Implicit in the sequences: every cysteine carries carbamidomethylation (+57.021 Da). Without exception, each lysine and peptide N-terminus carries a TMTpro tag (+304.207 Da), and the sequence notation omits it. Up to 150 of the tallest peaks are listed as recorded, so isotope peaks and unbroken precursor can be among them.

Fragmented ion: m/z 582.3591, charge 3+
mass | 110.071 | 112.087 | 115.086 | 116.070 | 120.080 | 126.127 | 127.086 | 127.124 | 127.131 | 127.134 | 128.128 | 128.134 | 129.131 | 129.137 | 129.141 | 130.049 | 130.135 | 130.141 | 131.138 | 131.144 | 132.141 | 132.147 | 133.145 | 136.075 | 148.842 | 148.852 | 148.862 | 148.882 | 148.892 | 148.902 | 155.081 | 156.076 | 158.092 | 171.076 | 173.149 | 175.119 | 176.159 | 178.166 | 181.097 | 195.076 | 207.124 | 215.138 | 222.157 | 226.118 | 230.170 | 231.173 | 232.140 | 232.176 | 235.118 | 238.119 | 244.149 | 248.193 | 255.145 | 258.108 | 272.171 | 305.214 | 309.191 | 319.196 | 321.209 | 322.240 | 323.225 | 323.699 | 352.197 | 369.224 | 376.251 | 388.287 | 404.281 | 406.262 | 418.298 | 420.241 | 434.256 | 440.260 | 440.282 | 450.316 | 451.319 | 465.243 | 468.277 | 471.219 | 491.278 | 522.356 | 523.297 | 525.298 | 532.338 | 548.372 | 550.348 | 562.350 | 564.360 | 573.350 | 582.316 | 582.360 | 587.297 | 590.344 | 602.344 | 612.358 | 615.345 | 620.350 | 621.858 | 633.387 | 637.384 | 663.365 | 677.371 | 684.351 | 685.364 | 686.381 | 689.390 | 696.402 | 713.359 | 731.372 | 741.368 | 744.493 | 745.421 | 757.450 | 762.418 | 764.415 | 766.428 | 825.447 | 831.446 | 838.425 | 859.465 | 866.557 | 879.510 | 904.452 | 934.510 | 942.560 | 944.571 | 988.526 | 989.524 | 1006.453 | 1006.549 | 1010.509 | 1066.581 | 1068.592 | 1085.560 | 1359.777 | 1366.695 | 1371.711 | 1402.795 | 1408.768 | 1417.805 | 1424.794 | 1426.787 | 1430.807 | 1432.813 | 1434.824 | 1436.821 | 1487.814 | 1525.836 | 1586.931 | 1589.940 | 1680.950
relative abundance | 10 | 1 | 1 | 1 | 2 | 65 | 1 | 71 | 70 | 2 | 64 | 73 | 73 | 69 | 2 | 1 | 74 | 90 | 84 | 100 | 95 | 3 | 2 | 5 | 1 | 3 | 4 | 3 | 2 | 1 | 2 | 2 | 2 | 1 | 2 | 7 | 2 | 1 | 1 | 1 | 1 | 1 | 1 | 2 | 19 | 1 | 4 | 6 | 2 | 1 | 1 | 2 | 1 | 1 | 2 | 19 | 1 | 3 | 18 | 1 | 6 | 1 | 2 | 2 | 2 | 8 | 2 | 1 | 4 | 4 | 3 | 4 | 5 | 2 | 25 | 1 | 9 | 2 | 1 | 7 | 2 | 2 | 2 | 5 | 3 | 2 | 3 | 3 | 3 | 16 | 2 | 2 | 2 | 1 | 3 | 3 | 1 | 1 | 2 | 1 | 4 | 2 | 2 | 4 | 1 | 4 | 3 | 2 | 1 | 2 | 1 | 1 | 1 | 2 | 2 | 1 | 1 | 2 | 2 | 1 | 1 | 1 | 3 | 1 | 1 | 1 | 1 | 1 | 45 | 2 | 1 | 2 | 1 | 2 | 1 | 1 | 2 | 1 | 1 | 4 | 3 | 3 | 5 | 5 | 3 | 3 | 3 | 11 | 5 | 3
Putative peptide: EKIEDAK - very likely
Mods: only the fixed ones
Calculated mass: 1744.0552 Da
Mass error: +0.1 ppm
Share of listed intensity explained: 73%
Backbone bonds with an ion: 6 of 6
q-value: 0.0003
Fragment annotation: 126.127 tag reporter, 127.124 tag reporter, 127.131 tag reporter, 127.134 tag reporter, 128.128 tag reporter, 128.134 tag reporter, 129.131 tag reporter, 129.137 tag reporter, 129.141 tag reporter, 130.135 tag reporter, 130.141 tag reporter, 131.138 tag reporter, 131.144 tag reporter, 132.141 tag reporter, 132.147 tag reporter, 133.145 tag reporter, 305.214 cleaved tag, 319.196 y3²⁺, 406.262 a1, 434.256 b1, 440.260 y5²⁺, 451.319 y1, 522.356 y2, 582.360 p³⁺, 612.358 b5²⁺, 637.384 y3, 766.428 y4, 866.557 b2, 879.510 y5

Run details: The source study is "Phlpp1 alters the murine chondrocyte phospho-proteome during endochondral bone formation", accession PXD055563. Sample from Mus musculus. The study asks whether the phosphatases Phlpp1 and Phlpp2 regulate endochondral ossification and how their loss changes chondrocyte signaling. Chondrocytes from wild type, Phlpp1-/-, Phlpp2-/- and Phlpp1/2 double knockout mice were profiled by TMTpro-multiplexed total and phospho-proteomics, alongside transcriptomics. Conditions of this sample: material: chondrocytes; extract: total protein (unenriched); fraction: 02. Digestion was done with trypsin. The measurements were made on Orbitrap Fusion Lumos.